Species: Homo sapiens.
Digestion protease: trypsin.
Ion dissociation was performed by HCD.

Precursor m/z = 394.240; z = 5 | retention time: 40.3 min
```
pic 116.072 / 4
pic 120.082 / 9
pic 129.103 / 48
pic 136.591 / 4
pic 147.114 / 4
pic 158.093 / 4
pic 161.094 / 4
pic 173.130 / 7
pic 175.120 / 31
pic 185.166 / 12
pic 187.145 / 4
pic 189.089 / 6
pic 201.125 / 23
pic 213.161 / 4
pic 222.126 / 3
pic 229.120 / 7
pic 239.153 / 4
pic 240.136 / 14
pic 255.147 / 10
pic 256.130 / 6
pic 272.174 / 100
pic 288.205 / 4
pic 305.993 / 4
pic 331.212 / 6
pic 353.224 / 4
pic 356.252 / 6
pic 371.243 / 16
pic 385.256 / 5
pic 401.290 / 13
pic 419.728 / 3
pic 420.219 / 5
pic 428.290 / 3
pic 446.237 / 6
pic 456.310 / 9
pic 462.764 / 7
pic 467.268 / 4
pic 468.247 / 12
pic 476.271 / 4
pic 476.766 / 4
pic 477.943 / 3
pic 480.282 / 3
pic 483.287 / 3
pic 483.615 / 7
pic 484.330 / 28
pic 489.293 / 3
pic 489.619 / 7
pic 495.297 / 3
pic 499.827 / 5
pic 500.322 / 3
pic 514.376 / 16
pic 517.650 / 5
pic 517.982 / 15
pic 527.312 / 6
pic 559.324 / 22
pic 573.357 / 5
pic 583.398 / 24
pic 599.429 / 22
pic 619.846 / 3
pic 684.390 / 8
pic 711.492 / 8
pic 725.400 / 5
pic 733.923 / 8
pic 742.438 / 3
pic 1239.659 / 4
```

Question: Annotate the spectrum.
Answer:
y1	175.120
y2	272.174
y2++	136.591
y3	371.243
y4	484.330
y5	583.398
y6	711.492
y6++	356.252
y8++	456.310
y9++	499.827
b13++	742.438
b13+++	495.297
y1-NH3	158.093
y2-NH3	255.147
b2-H2O	239.153
b2-NH3	240.136
b2-H2O++	120.082
b3-NH3	353.224
b4-H2O	467.268
b4-NH3	468.247
b7-H2O++	419.728
b7-NH3++	420.219
b8-H2O++	476.271
b8-NH3++	476.766
b11-NH3	1239.659
b11-H2O++	619.846
b12-NH3++	684.390
b13-NH3++	733.923
LS-CO internal	173.130
VI-CO internal	185.166
LS internal	201.125
VI internal	213.161
ID internal	229.120
SIKV internal	428.290

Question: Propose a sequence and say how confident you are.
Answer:
1. QKIDEKNLSSIKVIVPR 99%